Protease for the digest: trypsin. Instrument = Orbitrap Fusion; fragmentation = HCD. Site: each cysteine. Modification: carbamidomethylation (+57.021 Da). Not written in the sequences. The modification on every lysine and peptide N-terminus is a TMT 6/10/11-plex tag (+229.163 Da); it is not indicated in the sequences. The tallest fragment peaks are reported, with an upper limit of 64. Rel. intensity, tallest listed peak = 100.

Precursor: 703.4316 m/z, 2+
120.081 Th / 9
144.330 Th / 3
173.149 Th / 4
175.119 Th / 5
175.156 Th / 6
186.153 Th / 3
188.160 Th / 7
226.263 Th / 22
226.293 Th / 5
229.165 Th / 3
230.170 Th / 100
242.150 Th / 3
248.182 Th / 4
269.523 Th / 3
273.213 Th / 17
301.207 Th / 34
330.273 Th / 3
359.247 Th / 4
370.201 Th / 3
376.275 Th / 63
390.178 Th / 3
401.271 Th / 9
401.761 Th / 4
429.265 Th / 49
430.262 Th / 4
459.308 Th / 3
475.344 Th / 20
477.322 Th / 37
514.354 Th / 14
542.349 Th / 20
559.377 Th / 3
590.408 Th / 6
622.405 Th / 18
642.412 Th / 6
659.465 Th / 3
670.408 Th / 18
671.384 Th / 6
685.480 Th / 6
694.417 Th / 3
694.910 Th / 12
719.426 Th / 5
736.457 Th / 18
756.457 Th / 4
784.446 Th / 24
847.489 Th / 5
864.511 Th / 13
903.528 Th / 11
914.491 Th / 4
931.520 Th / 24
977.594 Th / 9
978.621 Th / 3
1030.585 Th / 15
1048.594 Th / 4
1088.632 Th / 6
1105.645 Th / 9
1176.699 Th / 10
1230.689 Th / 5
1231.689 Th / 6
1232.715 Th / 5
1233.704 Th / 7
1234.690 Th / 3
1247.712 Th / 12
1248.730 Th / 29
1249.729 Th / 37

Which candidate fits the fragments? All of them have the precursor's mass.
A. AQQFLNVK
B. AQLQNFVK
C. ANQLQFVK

B, i.e. AQLQNFVK. Matches among the b and y ions: 8 for A, 14 for B and 8 for C.

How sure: almost certain
Interpreted peaks: {"376.275": "y1", "475.344": "y2", "622.405": "y3", "736.457": "y4", "864.511": "y5", "977.594": "y6", "1105.645": "y7", "301.207": "b1", "429.265": "b2", "542.349": "b3", "670.408": "b4", "784.446": "b5", "931.520": "b6", "1030.585": "b7", "359.247": "y1-NH3", "719.426": "y4-NH3", "847.489": "y5-NH3", "1088.632": "y7-NH3", "914.491": "b6-NH3", "273.213": "a1", "401.271": "a2", "514.354": "a3", "642.412": "a4", "756.457": "a5", "903.528": "a6", "694.417": "precursor-H2O 2+", "694.910": "precursor-NH3 2+", "242.150": "int QL", "390.178": "int QNF", "120.081": "imm(F)", "230.170": "intact tag"}